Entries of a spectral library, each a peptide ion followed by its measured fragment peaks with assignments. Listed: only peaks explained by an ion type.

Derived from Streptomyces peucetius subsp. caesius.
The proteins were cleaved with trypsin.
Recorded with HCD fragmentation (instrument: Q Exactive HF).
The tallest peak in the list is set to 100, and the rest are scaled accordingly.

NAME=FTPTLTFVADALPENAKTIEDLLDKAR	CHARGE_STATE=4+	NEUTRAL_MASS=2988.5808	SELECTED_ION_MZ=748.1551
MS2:
221.129, 42 "a2"
227.103, 10 "internal PE"
249.124, 24 "b2"
258.109, 16 "internal ADA"
341.146, 14 "internal PEN"
374.251, 32 "y3"
412.182, 12 "internal PENA"
413.240, 12 "internal TPTL"
489.279, 15 "y4"
540.279, 10 "internal PENAK"
542.297, 14 "b5-H2O"
560.308, 12 "b5"
571.645, 20 "y15+++"
571.978, 26 "y15+++ M+1"
602.365, 11 "y5"
659.379, 14 "internal PTLTFV"
715.448, 15 "y6"
743.915, 14 "y13++"
830.475, 11 "y7"
847.958, 9 "y15-H2O++"
848.455, 12 "y23+++"
856.963, 100 "y15++"
913.507, 13 "y16++"
959.517, 16 "y8"
1006.537, 11 "y18++"
1042.054, 21 "y19++"
1072.601, 15 "y9"
1173.648, 31 "y10"
1301.749, 10 "y11"
1712.919, 18 "y15"
Probability correct: 99%